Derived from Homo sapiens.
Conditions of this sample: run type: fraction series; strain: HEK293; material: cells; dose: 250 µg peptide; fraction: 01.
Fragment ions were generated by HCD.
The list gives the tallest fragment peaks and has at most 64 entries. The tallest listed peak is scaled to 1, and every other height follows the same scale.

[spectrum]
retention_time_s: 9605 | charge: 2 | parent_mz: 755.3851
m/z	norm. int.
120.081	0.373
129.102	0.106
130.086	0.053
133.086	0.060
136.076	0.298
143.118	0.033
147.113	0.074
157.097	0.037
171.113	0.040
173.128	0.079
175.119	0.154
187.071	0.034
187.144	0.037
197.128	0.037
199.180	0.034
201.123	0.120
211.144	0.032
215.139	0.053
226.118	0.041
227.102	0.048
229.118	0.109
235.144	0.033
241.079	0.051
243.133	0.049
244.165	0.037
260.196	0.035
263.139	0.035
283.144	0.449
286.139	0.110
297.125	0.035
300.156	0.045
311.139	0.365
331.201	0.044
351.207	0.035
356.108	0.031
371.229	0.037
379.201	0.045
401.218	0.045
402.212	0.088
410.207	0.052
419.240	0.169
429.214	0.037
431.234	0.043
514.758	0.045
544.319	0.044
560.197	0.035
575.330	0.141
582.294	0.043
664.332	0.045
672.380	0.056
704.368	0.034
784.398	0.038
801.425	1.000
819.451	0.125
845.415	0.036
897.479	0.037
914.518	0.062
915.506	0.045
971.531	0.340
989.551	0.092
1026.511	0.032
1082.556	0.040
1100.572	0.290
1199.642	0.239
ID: FYVEGLPEGVPFR (99%)
Mods: none | Chemical formula: C73H104N16O19 | Monoisotopic mass: 1508.7664 Da | Mass error: -7.1 ppm | Intensity explained: 76% | Protein match: General transcription factor II-I (GTF2I, P78347) | Location: 769-781 | Organism: Homo sapiens | Precursor neutral mass: 1508.756 Da | Order not fixed by the main ion series: F1-Y2, G5-L6, G9-V10, P11-F12
Assignments: y1 at 175.119; y3 at 419.240; y5 at 575.330; y6 at 704.368; y7 at 801.425; y7++ at 401.218; y9 at 971.531; y10 at 1100.572; y11 at 1199.642; b2 at 311.139; b3 at 410.207; y3-NH3 at 402.212; y7-NH3 at 784.398; y8-NH3 at 897.479; y10-H2O at 1082.556; a2 at 283.144; GV-CO internal at 129.102; GL-CO internal at 143.118; GV internal at 157.097; GL internal at 171.113; EG internal at 187.071; VP internal at 197.128; VE-CO internal at 201.123; LP internal at 211.144; PE internal at 227.102; VE internal at 229.118; YV-CO internal at 235.144; YV internal at 263.139; VEG internal at 286.139; EGL internal at 300.156; immonium F at 120.081; immonium Y at 136.076